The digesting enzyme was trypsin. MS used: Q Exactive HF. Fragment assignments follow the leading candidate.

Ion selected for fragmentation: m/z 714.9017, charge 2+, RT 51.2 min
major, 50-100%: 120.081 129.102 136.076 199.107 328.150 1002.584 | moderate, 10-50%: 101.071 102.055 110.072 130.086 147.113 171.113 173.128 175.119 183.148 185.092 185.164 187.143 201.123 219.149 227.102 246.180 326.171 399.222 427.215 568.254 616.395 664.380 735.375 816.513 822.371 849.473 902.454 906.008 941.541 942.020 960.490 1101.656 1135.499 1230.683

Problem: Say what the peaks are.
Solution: y1 = 147.113, y2 = 246.180, y6 = 616.395, y8 = 816.513, y10 = 1002.584, y11 = 1101.656, y12 = 1230.683, y13²⁺ = 664.380, b2 = 199.107, b3 = 328.150, b4 = 427.215, y1-H2O = 129.102, y1-NH3 = 130.086, a2 = 171.113, a4 = 399.222, int. PEV = 326.171, imm E = 102.055

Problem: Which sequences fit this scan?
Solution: TPEVGETVSGLLVK
Match confidence: 0.99
Next best: none in contention

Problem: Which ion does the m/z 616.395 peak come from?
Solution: What appears at m/z 616.395 is y6, namely the last 6 residues (SGLLVK), charge 1+.

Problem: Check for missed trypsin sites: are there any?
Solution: Zero.